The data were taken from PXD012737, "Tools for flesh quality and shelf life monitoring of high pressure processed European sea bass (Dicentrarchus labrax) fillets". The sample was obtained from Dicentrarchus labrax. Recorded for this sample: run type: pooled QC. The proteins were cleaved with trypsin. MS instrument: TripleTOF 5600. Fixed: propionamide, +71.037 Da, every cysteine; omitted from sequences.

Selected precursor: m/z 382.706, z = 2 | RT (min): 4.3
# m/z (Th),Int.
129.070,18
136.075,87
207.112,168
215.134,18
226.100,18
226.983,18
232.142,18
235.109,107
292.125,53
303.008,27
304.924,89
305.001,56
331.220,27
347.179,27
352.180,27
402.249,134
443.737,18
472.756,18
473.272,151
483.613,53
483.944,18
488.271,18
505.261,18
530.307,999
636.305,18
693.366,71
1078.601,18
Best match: AYGAAVGR 99%
Mods: none; Calculated monoisotopic mass: 763.3977 Da; Share of listed intensity explained: 69%; Backbone bonds with an ion: 4 of 7; From protein: Phosphoglycerate kinase (pgk1, A0A8C4IFY6); Position in protein: 324-331; Taxon: Dicentrarchus labrax; Neutral mass: 763.397 Da; Residues the ladder does not order: G3-A4, A5-V6, G7-R8
Explained peaks:
| m/z | ion |
|---|---|
| 530.31 | y6 |
| 207.11 | a2 |
| 402.25 | y4 |
| 235.11 | b2 |
| 136.08 | Imm-Y |
| 693.37 | y7 |
| 232.14 | y2 |